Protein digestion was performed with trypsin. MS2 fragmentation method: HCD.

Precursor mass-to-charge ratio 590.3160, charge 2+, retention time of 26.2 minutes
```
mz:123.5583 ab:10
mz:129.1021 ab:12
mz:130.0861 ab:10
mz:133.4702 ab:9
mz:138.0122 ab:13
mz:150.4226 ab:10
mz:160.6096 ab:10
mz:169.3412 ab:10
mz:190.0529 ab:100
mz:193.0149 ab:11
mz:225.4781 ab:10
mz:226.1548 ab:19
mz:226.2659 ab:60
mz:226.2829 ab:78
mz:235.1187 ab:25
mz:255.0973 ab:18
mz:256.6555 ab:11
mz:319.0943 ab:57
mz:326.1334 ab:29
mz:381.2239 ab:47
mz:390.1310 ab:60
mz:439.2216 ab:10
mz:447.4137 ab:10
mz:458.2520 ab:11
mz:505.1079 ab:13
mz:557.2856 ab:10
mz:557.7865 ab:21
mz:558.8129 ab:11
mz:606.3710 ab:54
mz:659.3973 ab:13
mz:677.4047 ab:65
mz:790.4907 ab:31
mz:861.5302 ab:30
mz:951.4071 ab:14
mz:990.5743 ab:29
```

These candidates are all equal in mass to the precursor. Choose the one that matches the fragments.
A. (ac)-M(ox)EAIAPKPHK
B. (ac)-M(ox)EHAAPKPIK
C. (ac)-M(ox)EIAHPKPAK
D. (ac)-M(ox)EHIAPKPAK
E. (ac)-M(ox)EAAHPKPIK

Option A. Matches among the b and y ions: 9 for A, 4 for B, 5 for C, 4 for D and 6 for E.

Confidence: 90%
Identified fragments:
y3: 381.2239
y5: 606.3710
y6: 677.4047
y7: 790.4907
y8: 861.5302
y9: 990.5743
b1: 190.0529
b2: 319.0943
b3: 390.1310
y1-H2O: 129.1021
y1-NH3: 130.0861
b2-CH4SO: 255.0973
b3-CH4SO: 326.1334
int PK: 226.1548
int PH: 235.1187